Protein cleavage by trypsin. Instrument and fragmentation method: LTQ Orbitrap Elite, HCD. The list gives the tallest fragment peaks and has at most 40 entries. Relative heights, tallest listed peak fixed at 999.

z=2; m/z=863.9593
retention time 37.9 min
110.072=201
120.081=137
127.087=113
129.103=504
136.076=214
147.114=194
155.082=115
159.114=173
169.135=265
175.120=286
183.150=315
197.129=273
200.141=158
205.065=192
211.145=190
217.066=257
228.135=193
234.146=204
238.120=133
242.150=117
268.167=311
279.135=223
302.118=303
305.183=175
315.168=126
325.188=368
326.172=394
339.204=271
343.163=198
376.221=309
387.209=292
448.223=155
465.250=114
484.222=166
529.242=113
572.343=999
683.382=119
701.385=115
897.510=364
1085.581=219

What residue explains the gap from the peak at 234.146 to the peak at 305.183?
The separation is 71.037, consistent with alanine (A) at residue mass 71.037.

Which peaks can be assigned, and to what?
147.114 is y1+ +K, 234.146 is y2+ +S, 305.183 is y3+ +A, 376.221 is y4+ +A, 572.343 is y6+ +PV, 701.385 is y7+ +E, 897.510 is y9+ +PV, 1085.581 is y11+ +ST, 205.065 is b2+ +M[Oxidation]G, 302.118 is b3+ +P, 529.242 is b5+ +LN, 129.103 is y1-H2O+, 683.382 is y7-H2O+, 238.120 is b3-CH4SO+, 465.250 is b5-CH4SO+, 242.150 is internal VAA, 268.167 is internal GPL, 315.168 is internal NIS, 325.188 is internal PLN, 326.172 is internal PVE, 339.204 is internal PVAA

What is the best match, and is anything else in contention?
- M[Oxidation]GPLNISTPVEPVAASK: confident

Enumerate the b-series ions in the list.
b2, b3 and b5.

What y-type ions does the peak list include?
y1, y2, y3, y4, y6, y7, y9 and y11.